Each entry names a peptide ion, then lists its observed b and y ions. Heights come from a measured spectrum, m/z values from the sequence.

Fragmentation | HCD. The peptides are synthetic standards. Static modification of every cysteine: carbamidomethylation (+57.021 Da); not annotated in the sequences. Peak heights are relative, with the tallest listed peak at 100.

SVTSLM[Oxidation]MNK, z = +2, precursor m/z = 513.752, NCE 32
147.113=7 [y1]
187.108=63 [b2]
261.156=12 [y2]
288.155=10 [b3]
326.661=3 [y5++]
370.177=2 [y6++]
392.196=14 [y3]
420.701=7 [y7++]
539.232=19 [y4]
635.307=2 [b6]
652.316=19 [y5]
739.348=32 [y6]
840.395=100 [y7]

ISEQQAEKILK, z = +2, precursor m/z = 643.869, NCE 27
147.113=30 [y1]
201.123=11 [b2]
260.197=23 [y2]
373.281=9 [y3]
458.225=8 [b4]
479.290=15 [y8++]
501.376=13 [y4]
514.275=5 [b9++]
543.811=38 [y9++]
586.283=6 [b5]
587.327=100 [y10++]
630.419=8 [y5]
657.320=6 [b6]
701.456=27 [y6]
786.363=8 [b7]
829.514=23 [y7]
914.458=11 [b8]
957.573=20 [y8]
1027.542=34 [b9]
1086.615=18 [y9]
1140.626=26 [b10]
1173.647=18 [y10]

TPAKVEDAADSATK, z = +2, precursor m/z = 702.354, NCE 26
270.145=25 [b3]
398.240=50 [b4]
406.230=50 [y4]
497.308=50 [b5]
567.786=25 [y11++]
603.304=75 [y12++]
651.830=75 [y13++]
663.331=50 [y7]
907.400=75 [y9]
1006.469=100 [y10]